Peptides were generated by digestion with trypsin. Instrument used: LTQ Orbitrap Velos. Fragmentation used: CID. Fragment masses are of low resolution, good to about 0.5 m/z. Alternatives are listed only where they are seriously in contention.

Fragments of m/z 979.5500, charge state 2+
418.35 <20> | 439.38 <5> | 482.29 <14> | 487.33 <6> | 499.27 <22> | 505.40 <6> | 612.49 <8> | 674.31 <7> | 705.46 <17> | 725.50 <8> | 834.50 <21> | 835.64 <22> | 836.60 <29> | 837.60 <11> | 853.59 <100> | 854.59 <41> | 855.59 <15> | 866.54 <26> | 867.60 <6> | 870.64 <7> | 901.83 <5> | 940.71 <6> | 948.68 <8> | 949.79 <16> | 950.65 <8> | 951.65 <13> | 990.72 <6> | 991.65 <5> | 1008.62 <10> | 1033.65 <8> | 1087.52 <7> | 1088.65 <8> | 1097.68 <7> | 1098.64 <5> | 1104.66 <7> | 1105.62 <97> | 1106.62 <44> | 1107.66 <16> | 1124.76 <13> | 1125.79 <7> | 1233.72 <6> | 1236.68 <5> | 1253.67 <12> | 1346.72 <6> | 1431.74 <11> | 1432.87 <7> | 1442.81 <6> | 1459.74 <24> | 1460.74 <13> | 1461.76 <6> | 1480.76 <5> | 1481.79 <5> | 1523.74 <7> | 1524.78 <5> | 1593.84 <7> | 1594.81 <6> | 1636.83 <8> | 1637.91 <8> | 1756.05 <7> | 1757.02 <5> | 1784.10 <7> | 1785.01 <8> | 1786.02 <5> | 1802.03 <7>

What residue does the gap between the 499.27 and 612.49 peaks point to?
Observed 113.22, residue mass 113.08, matched to leucine or isoleucine (L/I).

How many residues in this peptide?
14 residues long.

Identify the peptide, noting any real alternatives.
(+304.21)-LSAEERDQLLPNLR
Probability: 99%

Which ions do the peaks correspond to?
{"418.35": "b1", "482.29": "y4-NH3", "487.33": "b2-H2O", "499.27": "y4", "505.40": "b2", "612.49": "y5", "705.46": "b4", "725.50": "y6", "834.50": "b5", "853.59": "y7", "854.59": "y7 M+1", "951.65": "y8-NH3", "990.72": "b6", "991.65": "b6 M+1", "1087.52": "b7-H2O", "1088.65": "b7-NH3", "1105.62": "b7", "1106.62": "b7 M+1", "1124.76": "y9", "1125.79": "y9 M+1", "1233.72": "b8", "1236.68": "y10-NH3", "1253.67": "y10", "1346.72": "b9", "1442.81": "b10-NH3", "1459.74": "b10", "1460.74": "b10 M+1", "1523.74": "y13-NH3", "1524.78": "y13-NH3 M+1", "1756.05": "a13", "1784.10": "b13", "1785.01": "b13 M+1"}

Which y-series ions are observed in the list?
y4, y5, y6, y7, y9 and y10.

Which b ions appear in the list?
b1, b2, b4, b5, b6, b7, b8, b9, b10 and b13.

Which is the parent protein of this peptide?
Pterin-4-alpha-carbinolamine dehydratase (Pcbd1, P61459, Rattus norvegicus), residues 8 to 21.

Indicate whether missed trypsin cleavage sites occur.
1; cleavage was missed after R6.